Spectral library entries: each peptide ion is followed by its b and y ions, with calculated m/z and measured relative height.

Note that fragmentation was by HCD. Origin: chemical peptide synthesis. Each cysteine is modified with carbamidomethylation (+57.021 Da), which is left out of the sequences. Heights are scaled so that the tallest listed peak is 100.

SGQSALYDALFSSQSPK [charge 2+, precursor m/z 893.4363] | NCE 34
145.0608:16 [b2+] 147.1128:8 [y1+] 244.1656:32 [y2+] 273.1194:34 [b3+] 331.1976:28 [y3+] 360.1514:12 [b4+] 431.1885:22 [b5+] 459.2562:12 [y4+] 544.2725:12 [b6+] 546.2882:24 [y5+]
633.3203:42 [y6+] 707.3359:2 [b7+] 780.3887:47 [y7+] 893.4727:33 [y8+] 964.5098:39 [y9+] 1079.5367:67 [y10+] 1242.6001:100 [y11+] 1355.6842:57 [y12+] 1426.7213:21 [y13+] 1513.7533:22 [y14+]

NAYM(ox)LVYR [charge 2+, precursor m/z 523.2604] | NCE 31
175.1190:100 [y1+] 186.0873:34 [b2+] 338.1823:26 [y2+] 349.1506:17 [b3+] 349.1887:6 [y5++] 430.7204:12 [y6++] 437.2507:15 [y3+] 466.2390:2 [y7++] 496.1860:9 [b4+] 550.3348:57 [y4+]
697.3702:45 [y5+] 860.4335:32 [y6+] 871.4019:5 [b7+] 931.4706:22 [y7+]

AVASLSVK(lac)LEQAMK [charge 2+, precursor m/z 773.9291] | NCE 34
147.1128:60 [y1+] 171.1128:93 [b2+] 242.1499:29 [b3+] 278.1533:14 [y2+] 329.1819:22 [b4+] 349.1904:18 [y3+] 442.2660:4 [b5+] 477.2490:29 [y4+] 606.2916:31 [y5+] 719.3756:47 [y6+]
919.4917:63 [y7+] 1018.5601:36 [y8+] 1105.5922:100 [y9+] 1218.6763:19 [y10+] 1305.7083:20 [y11+] 1376.7454:24 [y12+]

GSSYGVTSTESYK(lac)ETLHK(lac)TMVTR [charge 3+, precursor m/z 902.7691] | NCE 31
145.0608:7 [b2+] 175.1190:17 [y1+] 232.0928:11 [b3+] 276.1666:11 [y2+] 304.1653:1 [y5++] 375.2350:9 [y3+] 395.1561:4 [b4+] 452.1776:7 [b5+] 472.7527:5 [y7++] 506.2755:11 [y4+]
529.2948:1 [y8++] 551.2460:5 [b6+] 579.8186:3 [y9++] 607.3232:25 [y5+] 644.3399:7 [y10++] 652.2937:5 [b7+] 710.3174:1 [b13++] 744.3979:10 [y11++] 807.4393:28 [y6+] 825.3625:2 [b15++]
825.9296:9 [y12++] 840.3734:1 [b9+] 869.4456:27 [y13++] 933.9669:10 [y14++] 944.4982:35 [y7+] 984.4908:30 [y15++] 1028.0068:43 [y16++] 1057.5823:13 [y8+] 1078.5306:100 [y17++] 1128.0648:13 [y18++]
1156.5756:49 [y19++] 1158.6300:25 [y9+] 1219.5114:1 [b12+] 1238.1072:6 [y20++] 1281.6233:2 [y21++] 1287.6726:20 [y10+] 1487.7887:14 [y11+] 1650.8519:3 [y12+] 1737.8840:7 [y13+] 1866.9266:1 [y14+]
1967.9742:1 [y15+]

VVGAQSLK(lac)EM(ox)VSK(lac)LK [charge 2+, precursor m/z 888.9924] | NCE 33
147.1128:100 [y1+] 199.1441:11 [b2+] 256.1656:22 [b3+] 260.1969:18 [y2+] 327.2027:10 [b4+] 460.3130:14 [y3+] 547.3450:17 [y4+] 793.4488:9 [y6+] 922.4914:22 [y7+] 1122.6075:12 [y8+]
1131.5714:41 [b10+] 1235.6915:14 [y9+] 1322.7236:27 [y10+] 1578.8407:10 [y13+]

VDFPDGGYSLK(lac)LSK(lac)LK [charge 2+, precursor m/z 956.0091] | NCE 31
147.1128:41 [y1+] 215.1026:43 [b2+] 260.1969:16 [y2+] 362.1711:12 [b3+] 459.2238:15 [b4+] 460.3130:18 [y3+] 530.8342:1 [y8++] 547.3450:57 [y4+] 574.2507:2 [b5+] 626.2982:2 [b11++]
660.4291:46 [y5+] 669.3874:2 [y11++] 775.4272:100 [y13++] 848.9614:41 [y14++] 851.3570:4 [b8+] 860.5452:34 [y6+] 973.6292:13 [y7+] 1051.4731:4 [b10+] 1060.6613:48 [y8+] 1223.7246:14 [y9+]
1251.5892:2 [b11+] 1280.7460:10 [y10+] 1337.7675:21 [y11+] 1364.6732:1 [b12+] 1452.7944:17 [y12+] 1549.8472:16 [y13+] 1811.9425:1 [y15+]